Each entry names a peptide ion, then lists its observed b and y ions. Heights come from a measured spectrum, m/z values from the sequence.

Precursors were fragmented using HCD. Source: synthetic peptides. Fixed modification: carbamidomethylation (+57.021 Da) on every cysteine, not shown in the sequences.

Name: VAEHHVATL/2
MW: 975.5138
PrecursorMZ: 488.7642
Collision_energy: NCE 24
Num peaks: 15
132.102 24 y_1
171.113 20 b_2
233.150 63 y_2
372.693 44 b_7²⁺
403.711 11 y_7²⁺
423.217 100 b_8²⁺
437.214 8 b_4
439.230 32 y_8²⁺
574.273 21 b_5
673.342 36 b_6
677.373 20 y_6
744.379 68 b_7
806.416 26 y_7
845.426 13 b_8
877.453 12 y_8

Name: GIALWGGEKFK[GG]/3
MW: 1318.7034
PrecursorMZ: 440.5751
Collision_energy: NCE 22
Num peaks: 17
171.113 39 b_2
242.150 23 b_3
261.156 8 y_1
333.184 2 y_4²⁺
355.234 3 b_4
361.695 3 y_5²⁺
390.206 5 y_6²⁺
408.224 6 y_2
483.246 100 y_7²⁺
536.319 6 y_3
539.788 19 y_8²⁺
541.313 2 b_5
575.306 43 y_9²⁺
665.362 6 y_4
722.383 18 y_5
779.405 61 y_6
965.484 21 y_7

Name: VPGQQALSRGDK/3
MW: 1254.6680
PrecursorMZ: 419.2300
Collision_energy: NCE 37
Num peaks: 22
147.113 28 y_1
197.128 8 b_2
254.150 3 b_3
262.140 5 y_2
281.651 4 y_5²⁺
319.161 12 y_3
338.193 10 y_6²⁺
373.711 9 y_7²⁺
382.208 4 b_4
437.741 7 y_8²⁺
475.262 11 y_4
501.770 4 y_9²⁺
510.267 4 b_5
530.281 44 y_10²⁺
562.294 85 y_5
578.807 14 y_11²⁺
581.304 2 b_6
675.378 74 y_6
746.416 100 y_7
874.474 60 y_8
1002.533 6 y_9
1059.554 24 y_10

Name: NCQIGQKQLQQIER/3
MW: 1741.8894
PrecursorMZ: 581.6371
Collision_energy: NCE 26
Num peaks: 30
175.119 5 y_1
275.081 36 b_2
304.162 5 y_2
337.185 2 y_5²⁺
393.727 2 y_6²⁺
403.139 30 b_3
415.203 1 b_7²⁺
417.246 8 y_3
457.756 1 y_7²⁺
479.232 7 b_8²⁺
516.224 14 b_4
521.804 12 y_8²⁺
535.774 4 b_9²⁺
545.304 22 y_4
573.245 1 b_5
585.833 6 y_9²⁺
599.803 3 b_10²⁺
614.344 100 y_10²⁺
663.833 3 b_11²⁺
670.886 65 y_11²⁺
673.363 28 y_5
701.304 3 b_6
734.915 60 y_12²⁺
786.447 14 y_6
814.930 9 y_13²⁺
829.398 3 b_7
914.505 9 y_7
957.457 3 b_8
1042.600 2 y_8
1070.541 2 b_9

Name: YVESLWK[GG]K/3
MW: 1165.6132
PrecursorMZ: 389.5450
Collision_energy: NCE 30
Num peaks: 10
147.113 18 y_1
263.139 34 b_2
344.711 1 y_4²⁺
389.251 100 y_2
392.182 11 b_3
479.214 11 b_4
575.330 45 y_3
688.414 9 y_4
775.446 19 y_5
904.489 7 y_6

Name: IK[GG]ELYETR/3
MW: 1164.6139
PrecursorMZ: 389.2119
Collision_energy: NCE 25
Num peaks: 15
175.119 10 y_1
203.108 2 y_3²⁺
243.140 6 b_3²⁺
276.167 59 y_2
284.640 12 y_4²⁺
341.182 2 y_5²⁺
356.229 5 b_2
405.209 100 y_3
485.272 35 b_3
526.772 8 y_7²⁺
568.273 69 y_4
598.356 36 b_4
681.357 9 y_5
761.419 6 b_5
810.399 11 y_6

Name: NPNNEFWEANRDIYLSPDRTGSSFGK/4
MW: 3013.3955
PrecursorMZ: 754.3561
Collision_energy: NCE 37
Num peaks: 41
147.113 56 y_1
204.134 100 y_2
212.103 60 b_2
326.146 18 b_3
351.203 25 y_3
420.222 33 y_8²⁺
438.235 7 y_4
440.189 7 b_4
525.267 5 y_5
526.262 32 y_10²⁺
569.231 6 b_5
569.778 35 y_11²⁺
582.288 7 y_6
626.320 11 y_12²⁺
638.322 8 y_17³⁺
662.001 27 y_18³⁺
683.336 8 y_7
705.015 38 y_19³⁺
707.852 13 y_13²⁺
764.394 8 y_14²⁺
767.042 47 y_20³⁺
816.064 26 y_21³⁺
821.907 3 y_15²⁺
839.437 17 y_8
859.079 8 y_22³⁺
859.730 9 b_22³⁺
897.093 11 y_23³⁺
935.107 3 y_24³⁺
954.464 6 y_9
956.979 5 y_17²⁺
967.458 2 y_25³⁺
992.498 22 y_18²⁺
1051.517 51 y_10
1057.019 24 y_19²⁺
1138.549 45 y_11
1150.059 24 y_20²⁺
1223.593 17 y_21²⁺
1251.633 14 y_12
1288.114 6 y_22²⁺
1414.696 6 y_13
1527.780 3 y_14

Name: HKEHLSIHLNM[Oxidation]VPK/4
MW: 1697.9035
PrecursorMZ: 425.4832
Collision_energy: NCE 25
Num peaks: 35
147.113 18 y_1
244.166 37 y_2
266.161 4 b_2
266.635 41 b_4²⁺
323.177 32 b_5²⁺
328.179 24 b_8³⁺
343.234 4 y_3
359.202 18 y_6²⁺
365.873 4 b_9³⁺
366.693 4 b_6²⁺
389.890 3 y_10³⁺
395.204 6 b_3
403.888 57 b_10³⁺
423.235 24 b_7²⁺
427.731 13 y_7²⁺
435.576 4 y_11³⁺
452.900 100 b_11³⁺
484.273 3 y_8²⁺
485.922 9 b_12³⁺
490.269 9 y_4
491.764 88 b_8²⁺
521.289 18 y_13³⁺
527.789 35 y_9²⁺
532.263 7 b_4
548.307 4 b_9²⁺
584.331 24 y_10²⁺
604.312 31 y_5
605.328 22 b_10²⁺
652.861 1 y_11²⁺
678.846 34 b_11²⁺
717.396 12 y_6
728.380 16 b_12²⁺
732.379 1 b_6
845.463 6 b_7
854.455 3 y_7

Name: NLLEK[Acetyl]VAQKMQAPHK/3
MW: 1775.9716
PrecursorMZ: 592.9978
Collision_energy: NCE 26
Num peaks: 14
147.113 5 y_1
228.134 22 b_2
341.218 11 b_3
381.224 5 y_3
420.231 2 y_7²⁺
452.262 2 y_4
519.779 2 y_9²⁺
569.313 7 y_10²⁺
654.366 9 y_11²⁺
711.361 5 y_6
718.888 39 y_12²⁺
775.430 100 y_13²⁺
831.972 2 y_14²⁺
1038.551 3 y_9

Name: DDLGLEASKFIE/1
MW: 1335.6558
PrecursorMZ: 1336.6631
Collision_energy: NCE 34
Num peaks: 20
148.060 1 y_1
231.061 5 b_2
344.145 19 b_3
401.167 100 b_4
408.213 7 y_3
514.251 54 b_5
536.308 48 y_4
623.340 36 y_5
643.293 54 b_6
694.377 19 y_6
714.330 43 b_7
801.362 21 b_8
823.420 8 y_7
929.457 10 b_9
936.504 2 y_8
993.525 4 y_9
1076.526 69 b_10
1106.609 7 y_10
1189.610 22 b_11
1221.636 3 y_11

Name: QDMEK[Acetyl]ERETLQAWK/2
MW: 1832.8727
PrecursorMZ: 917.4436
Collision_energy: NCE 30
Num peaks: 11
147.113 47 y_1
244.093 15 b_2
333.192 100 y_2
404.229 48 y_3
595.261 11 b_9²⁺
715.833 14 b_11²⁺
795.901 87 y_12²⁺
853.414 9 y_13²⁺
1302.599 28 b_10
1430.658 31 b_11
1501.695 60 b_12

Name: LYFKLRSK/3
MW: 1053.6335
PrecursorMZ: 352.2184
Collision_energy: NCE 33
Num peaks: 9
147.113 31 y_1
234.145 5 y_2
316.216 10 y_5²⁺
389.750 17 y_6²⁺
390.246 18 y_3
471.282 5 y_7²⁺
503.330 100 y_4
631.425 70 y_5
778.493 22 y_6